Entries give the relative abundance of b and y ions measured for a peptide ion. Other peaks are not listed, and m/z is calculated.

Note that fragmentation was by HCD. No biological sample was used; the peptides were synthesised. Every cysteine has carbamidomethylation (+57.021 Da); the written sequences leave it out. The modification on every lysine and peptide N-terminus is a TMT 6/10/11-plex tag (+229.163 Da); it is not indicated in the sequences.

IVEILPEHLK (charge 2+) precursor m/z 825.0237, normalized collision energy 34
343.254 49 b1
376.276 52 y1
426.761 5 y5++
442.323 24 b2
489.360 22 y2
571.365 56 b3
626.419 26 y3
684.449 53 b4
755.461 6 y4
797.533 68 b5
852.514 100 y5
965.598 25 y6
1023.629 12 b7
1078.682 18 y7
1160.688 8 b8
1207.725 14 y8
1273.772 4 b9
1306.793 22 y9

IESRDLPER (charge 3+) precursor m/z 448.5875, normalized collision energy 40
175.119 100 y1
201.111 5 y3++
304.162 9 y2
343.254 31 b1
358.219 9 b4++
393.217 2 y6++
401.214 53 y3
415.732 80 b5++
436.733 25 y7++
472.297 37 b2
501.254 5 y8++
514.298 44 y4
520.801 2 b7++
559.329 9 b3
585.322 8 b8++
629.325 16 y5
830.457 2 b5

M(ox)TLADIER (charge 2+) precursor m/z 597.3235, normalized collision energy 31
175.119 49 y1
304.162 2 y2
377.206 6 b1
417.246 100 y3
478.253 3 b2
532.273 2 y4
591.337 5 b3
603.310 4 y5
662.374 3 b4
716.394 21 y6
777.401 44 b5
817.441 13 y7
890.485 7 b6
1019.528 12 b7

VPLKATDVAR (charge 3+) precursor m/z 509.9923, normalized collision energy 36
175.119 34 y1
246.156 2 y2
329.239 47 b1
345.224 43 y3
448.820 11 b4++
460.251 2 y4
484.339 5 b5++
534.863 3 b6++
539.375 1 b3
551.843 2 y8++
561.299 2 y5
592.376 81 b7++
600.369 100 y9++
632.336 4 y6
641.910 15 b8++
677.429 13 b9++
1199.731 4 y9

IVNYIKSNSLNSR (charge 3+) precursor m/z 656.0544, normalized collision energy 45
175.119 58 y1
262.151 15 y2
343.254 100 b1
376.194 11 y3
442.323 45 b2
489.278 12 y4
556.366 83 b3
567.825 4 y8++
576.310 17 y5
595.389 15 b6++
624.367 5 y9++
638.905 6 b7++
690.353 10 y6
695.927 13 b8++
705.899 5 y10++
719.429 48 b4
739.443 7 b9++
762.920 5 y11++
777.385 29 y7
812.454 8 y12++
832.513 20 b5
853.006 1 b11++
896.522 4 b12++
1134.643 11 y8
1247.727 6 y9
1410.790 3 y10
1524.833 4 y11
1623.902 2 y12